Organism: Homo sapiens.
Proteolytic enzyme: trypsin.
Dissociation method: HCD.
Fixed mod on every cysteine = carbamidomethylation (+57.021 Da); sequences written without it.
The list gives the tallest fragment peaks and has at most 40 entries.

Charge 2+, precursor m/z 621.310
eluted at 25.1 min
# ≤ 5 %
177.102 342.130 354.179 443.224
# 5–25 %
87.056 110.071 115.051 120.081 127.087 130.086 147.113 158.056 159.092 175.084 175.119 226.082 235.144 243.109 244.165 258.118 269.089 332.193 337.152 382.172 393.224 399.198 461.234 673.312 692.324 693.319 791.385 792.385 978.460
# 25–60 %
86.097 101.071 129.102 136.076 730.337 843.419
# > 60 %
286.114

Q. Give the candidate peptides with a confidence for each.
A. [+43.0058]-NQLLGPDENAK [very high, 99%]

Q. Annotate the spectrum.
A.
147.11,y1
332.19,y3
461.23,y4
673.31,y6
730.34,y7
843.42,y8
158.06,b1
286.11,b2
399.20,b3
129.10,y1-H2O
130.09,y1-NH3
443.22,y4-H2O
269.09,b2-NH3
382.17,b3-NH3
258.12,a2
342.13,int. PDE
86.10,imm(L/I)
87.06,imm(N)
101.07,imm(Q)

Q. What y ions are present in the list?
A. y1, y3, y4, y6, y7 and y8.

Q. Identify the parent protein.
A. Tyrosine-protein phosphatase non-receptor type 6 (PTPN6, P29350), residues 309 to 319.

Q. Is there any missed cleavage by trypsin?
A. There are none.

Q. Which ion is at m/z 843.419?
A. m/z 843.419 is identified as y8, representing the last 8 residues (LGPDENAK), charge 1+.